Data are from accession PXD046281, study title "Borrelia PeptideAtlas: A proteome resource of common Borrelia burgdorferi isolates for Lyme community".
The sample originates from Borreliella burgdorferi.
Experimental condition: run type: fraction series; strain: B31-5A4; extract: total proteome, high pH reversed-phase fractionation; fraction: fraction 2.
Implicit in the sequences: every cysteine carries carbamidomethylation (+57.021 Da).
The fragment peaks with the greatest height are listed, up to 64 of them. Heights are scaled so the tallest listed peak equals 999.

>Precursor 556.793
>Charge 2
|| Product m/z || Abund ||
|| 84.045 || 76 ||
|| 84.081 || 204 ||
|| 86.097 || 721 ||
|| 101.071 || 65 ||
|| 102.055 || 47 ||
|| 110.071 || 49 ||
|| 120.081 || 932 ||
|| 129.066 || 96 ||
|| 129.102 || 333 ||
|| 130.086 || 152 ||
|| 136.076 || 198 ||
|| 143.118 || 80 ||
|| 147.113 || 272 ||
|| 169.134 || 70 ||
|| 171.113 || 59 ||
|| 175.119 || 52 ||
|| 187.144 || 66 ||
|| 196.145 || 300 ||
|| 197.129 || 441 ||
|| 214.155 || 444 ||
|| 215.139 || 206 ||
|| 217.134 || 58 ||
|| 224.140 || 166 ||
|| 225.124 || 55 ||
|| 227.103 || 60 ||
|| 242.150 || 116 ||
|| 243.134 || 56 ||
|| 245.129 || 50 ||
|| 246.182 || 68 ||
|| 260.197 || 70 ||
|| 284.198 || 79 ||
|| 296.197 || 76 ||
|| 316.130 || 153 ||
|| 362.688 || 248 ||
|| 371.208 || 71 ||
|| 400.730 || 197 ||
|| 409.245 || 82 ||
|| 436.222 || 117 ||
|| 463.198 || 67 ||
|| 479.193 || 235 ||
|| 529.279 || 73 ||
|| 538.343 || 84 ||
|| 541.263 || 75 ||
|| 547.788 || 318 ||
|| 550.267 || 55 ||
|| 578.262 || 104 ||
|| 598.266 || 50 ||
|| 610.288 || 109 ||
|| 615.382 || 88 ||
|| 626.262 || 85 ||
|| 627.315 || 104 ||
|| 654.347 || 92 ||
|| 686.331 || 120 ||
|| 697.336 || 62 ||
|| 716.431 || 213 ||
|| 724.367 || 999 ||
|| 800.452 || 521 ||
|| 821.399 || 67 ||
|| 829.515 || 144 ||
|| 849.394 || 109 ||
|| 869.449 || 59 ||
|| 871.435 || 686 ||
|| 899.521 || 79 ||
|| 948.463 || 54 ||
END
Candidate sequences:
  (+42.01)-KAFYKGNN(+0.98)K (90%)
  (+42.01)-KAFYKGN(+0.98)NK (10%)
Positional isomers that this scan does not fully resolve.
PTMs: acetylation on the N-terminus and deamidation on N8
Explained intensity: 49%
Observed mass: 1111.571 Da
Residues the ladder does not order: Y4-N8
Peak labels, assuming the first:
m/z 147.113: y1
m/z 724.367: y6
m/z 362.688: y6^2
m/z 871.435: y7
m/z 436.222: y7^2
m/z 171.113: b1
m/z 242.150: b2
m/z 129.102: y1-H2O
m/z 130.086: y1-NH3
m/z 224.140: b2-H2O
m/z 225.124: b2-NH3
m/z 371.208: b3-H2O
m/z 948.463: b8-H2O
m/z 143.118: a1
m/z 214.155: a2
m/z 547.788: precursor-H2O^2
m/z 84.081: imm(K-NH3)
m/z 120.081: imm(F)
m/z 136.076: imm(Y)